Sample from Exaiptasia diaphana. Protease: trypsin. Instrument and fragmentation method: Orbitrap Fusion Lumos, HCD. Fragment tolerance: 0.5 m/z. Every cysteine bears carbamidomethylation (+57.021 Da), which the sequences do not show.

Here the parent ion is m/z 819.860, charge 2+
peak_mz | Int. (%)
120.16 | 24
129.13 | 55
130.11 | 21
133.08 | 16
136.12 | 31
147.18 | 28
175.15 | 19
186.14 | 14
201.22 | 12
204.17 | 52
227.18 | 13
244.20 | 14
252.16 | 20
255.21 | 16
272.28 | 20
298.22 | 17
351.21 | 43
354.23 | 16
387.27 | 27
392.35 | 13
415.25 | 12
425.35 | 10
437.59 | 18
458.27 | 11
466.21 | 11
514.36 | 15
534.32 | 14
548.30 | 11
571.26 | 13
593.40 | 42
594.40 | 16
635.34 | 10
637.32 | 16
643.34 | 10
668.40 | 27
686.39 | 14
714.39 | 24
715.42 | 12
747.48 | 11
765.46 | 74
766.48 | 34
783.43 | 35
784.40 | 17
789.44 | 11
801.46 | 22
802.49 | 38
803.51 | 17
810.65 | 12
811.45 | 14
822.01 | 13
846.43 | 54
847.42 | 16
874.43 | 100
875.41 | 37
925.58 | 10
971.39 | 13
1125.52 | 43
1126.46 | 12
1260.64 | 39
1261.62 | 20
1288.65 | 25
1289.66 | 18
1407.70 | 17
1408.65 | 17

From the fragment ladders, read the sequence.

The precursor ion (m/z 819.860, charge 2+) has a neutral mass of 1637.705 Da.

The y series is read from the C-terminus and starts from water plus a proton (19.018):
y1 147.18: +128.16 = K/Q
y2 204.17: +56.99 = G
y3 351.21: +147.04 = F
y4 514.36: +163.15 = Y
y5 571.26: +56.90 = G
y6 668.40: +97.14 = P
y7 765.46: +97.06 = P
y8 925.58: +160.12 = C(+57.02)
Mass difference, last y ion to MH+: 713.13 = a gap of unknown composition

Here is the b series, read from the N-terminus and starting from a proton (1.007):
b ion 643.34: +642.33 = a gap of unknown composition
b ion 714.39: +71.05 = A
b ion 874.43: +160.04 = C(+57.02)
b ion 971.39: +96.96 = P
b ion 1125.52: +154.13 = a gap that could be G + P
b ion 1288.65: +163.13 = Y
Interval from the last b ion to the full peptide (MH+ less H2O): 332.05 = a gap of unknown composition

Reading, N- to C-terminus: {642.33}ACPPGYFG(K/Q) (unresolved stretches are given as masses).

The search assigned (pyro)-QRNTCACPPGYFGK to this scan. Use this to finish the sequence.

642.33: (pyro)-QRNTC(cam), 642.254 by calculation
Peptide mass: 1637.708 Da (calculated).

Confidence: 0.99
Peak identities: {"147.18": "y1", "204.17": "y2", "351.21": "y3", "514.36": "y4", "571.26": "y5", "668.40": "y6", "765.46": "y7", "925.58": "y8", "643.34": "b5", "714.39": "b6", "874.43": "b7", "971.39": "b8", "1125.52": "b10", "1288.65": "b11", "129.13": "y1-H2O", "186.14": "y2-H2O", "466.21": "b4-NH3", "354.23": "a3", "1407.70": "a12", "686.39": "a6 or y12(2+)", "120.16": "imm(F)", "136.12": "imm(Y)", "715.42": "b6 13C", "766.48": "y7 13C", "875.41": "b7 13C", "1126.46": "b10 13C", "1289.66": "b11 13C"}